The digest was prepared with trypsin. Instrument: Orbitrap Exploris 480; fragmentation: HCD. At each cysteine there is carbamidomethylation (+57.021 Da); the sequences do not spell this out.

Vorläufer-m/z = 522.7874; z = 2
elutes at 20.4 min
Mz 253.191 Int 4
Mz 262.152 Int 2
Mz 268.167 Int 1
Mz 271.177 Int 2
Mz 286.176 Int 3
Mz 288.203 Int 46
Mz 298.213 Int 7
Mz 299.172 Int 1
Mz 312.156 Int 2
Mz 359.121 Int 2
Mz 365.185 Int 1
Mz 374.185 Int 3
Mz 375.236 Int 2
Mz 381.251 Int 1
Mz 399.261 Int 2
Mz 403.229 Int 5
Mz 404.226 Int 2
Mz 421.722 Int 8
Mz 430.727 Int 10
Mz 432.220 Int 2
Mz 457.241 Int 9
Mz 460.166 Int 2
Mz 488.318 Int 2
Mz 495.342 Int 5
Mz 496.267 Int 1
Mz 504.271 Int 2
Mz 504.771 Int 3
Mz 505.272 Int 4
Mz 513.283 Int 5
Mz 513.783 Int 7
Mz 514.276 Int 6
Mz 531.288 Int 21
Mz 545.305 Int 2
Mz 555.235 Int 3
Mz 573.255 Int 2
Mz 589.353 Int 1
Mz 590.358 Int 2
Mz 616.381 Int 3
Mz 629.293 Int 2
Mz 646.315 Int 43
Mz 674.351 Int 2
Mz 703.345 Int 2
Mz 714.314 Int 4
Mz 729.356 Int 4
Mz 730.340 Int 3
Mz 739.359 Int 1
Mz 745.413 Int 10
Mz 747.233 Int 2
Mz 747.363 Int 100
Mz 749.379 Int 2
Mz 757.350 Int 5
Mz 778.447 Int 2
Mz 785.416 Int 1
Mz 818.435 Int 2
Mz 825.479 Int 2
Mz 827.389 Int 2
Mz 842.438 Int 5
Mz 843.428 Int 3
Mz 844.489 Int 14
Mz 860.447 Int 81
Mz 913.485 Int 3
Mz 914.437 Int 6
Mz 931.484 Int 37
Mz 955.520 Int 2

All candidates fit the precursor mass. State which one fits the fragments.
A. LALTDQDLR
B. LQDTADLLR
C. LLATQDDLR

LALTDQDLR, candidate A. Compare the matched b and y ions: 11 for A, 2 for B and 8 for C.

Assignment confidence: near certain
Marked peaks: 268.167 [int. ALT-H2O], 271.177 [y2-NH3], 286.176 [int. ALT], 288.203 [y2], 298.213 [b3], 359.121 [int. DQD], 374.185 [y6++], 381.251 [b4-H2O], 399.261 [b4], 403.229 [y3], 421.722 [y7-H2O++], 430.727 [y7++], 457.241 [y8-H2O++], 460.166 [int. TDQD], 513.283 [y4-H2O], 513.783 [prec-H2O++], 514.276 [prec-NH3++], 531.288 [y4], 629.293 [y5-NH3], 646.315 [y5], 729.356 [y6-H2O], 730.340 [y6-NH3], 739.359 [b7-H2O], 747.363 [y6], 842.438 [y7-H2O], 843.428 [y7-NH3], 860.447 [y7], 931.484 [y8]